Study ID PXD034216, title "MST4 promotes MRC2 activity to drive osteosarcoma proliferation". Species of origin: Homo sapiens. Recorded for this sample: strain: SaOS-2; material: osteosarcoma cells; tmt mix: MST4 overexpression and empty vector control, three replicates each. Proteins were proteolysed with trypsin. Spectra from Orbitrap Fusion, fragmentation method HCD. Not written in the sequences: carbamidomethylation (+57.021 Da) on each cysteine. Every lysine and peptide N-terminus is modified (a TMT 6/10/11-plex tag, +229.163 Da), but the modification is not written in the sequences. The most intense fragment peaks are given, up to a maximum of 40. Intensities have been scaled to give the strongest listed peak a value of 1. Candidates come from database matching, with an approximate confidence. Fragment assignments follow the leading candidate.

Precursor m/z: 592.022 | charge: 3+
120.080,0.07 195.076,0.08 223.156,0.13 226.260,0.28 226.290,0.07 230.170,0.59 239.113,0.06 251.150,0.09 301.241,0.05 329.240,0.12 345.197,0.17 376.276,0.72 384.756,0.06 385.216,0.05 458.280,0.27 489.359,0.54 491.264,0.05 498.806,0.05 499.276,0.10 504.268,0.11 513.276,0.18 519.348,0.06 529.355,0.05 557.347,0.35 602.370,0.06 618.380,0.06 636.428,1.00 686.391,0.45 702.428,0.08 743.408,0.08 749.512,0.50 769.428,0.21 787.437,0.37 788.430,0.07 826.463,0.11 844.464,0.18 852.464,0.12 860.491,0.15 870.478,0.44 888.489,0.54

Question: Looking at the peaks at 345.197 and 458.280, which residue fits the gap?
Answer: The observed gap, 113.083, agrees with the residue mass of leucine or isoleucine (L/I), 113.084.

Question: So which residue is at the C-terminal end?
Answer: K, that is, lysine.

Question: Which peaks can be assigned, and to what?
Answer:
* 376.276 = y1
* 489.359 = y2
* 636.428 = y3
* 749.512 = y4
* 345.197 = b1
* 458.280 = b2
* 557.347 = b3
* 686.391 = b4
* 787.437 = b5
* 888.489 = b6
* 513.276 = b7++
* 769.428 = b5-H2O
* 870.478 = b6-H2O
* 504.268 = b7-H2O++
* 529.355 = a3
* 860.491 = a6
* 223.156 = internal-HL-CO
* 239.113 = internal-TH
* 251.150 = internal-HL
* 120.080 = immonium F
* 230.170 = tag ion

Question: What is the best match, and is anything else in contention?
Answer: DLVETTHLFLK (confidence 0.99)

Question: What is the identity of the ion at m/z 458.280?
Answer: Ion: b2. m/z: 458.280. Corresponds to the first 2 residues (DL), charge 1+.

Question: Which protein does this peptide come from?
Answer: Protein timeless homolog (TIMELESS, Q9UNS1), residues 501 to 511.

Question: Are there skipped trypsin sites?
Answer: Count: 0.

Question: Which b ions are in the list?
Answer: b1, b2, b3, b4, b5, b6 and b7.